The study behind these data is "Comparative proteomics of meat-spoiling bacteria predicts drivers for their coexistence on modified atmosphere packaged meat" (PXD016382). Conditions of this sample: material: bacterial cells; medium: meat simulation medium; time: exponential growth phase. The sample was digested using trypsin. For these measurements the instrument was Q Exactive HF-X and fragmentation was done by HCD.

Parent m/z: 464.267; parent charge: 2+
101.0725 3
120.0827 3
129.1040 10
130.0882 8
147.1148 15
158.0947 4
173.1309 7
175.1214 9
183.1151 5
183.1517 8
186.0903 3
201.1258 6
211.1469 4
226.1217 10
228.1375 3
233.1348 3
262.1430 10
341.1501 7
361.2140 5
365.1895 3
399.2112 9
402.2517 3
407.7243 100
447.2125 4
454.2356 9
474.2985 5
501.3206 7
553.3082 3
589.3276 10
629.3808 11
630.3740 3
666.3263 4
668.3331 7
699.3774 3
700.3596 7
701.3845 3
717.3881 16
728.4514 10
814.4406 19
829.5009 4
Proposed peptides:
1. LPQDIVDK (confident, 99%)
Chemical formula: C41H70N10O14 | Calculated mass: 926.5073 Da | Explained intensity: 74% | Species: Leuconostoc gelidum | Precursor neutral mass: 926.519 Da | Order not fixed by the main ion series: none
Peak identities: 407.72 (y7(2+)); 814.44 (y7); 717.39 (y6); 147.11 (y1); 129.10 (y1-H2O); 589.33 (y5); 262.14 (y2); 226.12 (int(PQ)); 399.21 (y7-NH3(2+)); 454.24 (b4); 183.15 (a2); 130.09 (y1-NH3); 700.36 (y6-NH3); 341.15 (int(PQD)); 668.33 (int(PQDIVD)); 474.30 (y4); 361.21 (y3); 211.15 (b2); 553.31 (int(PQDIV)); 101.07 (immonium Q); 699.38 (y6-H2O)
Probably mixed in: VTVQVQVR, charge 2, m/z 464.79; its peaks: 175.12 (y1); 201.13 (b2); 402.25 (y3); 501.32 (y4); 629.38 (y5); 728.45 (y6); 829.50 (y7)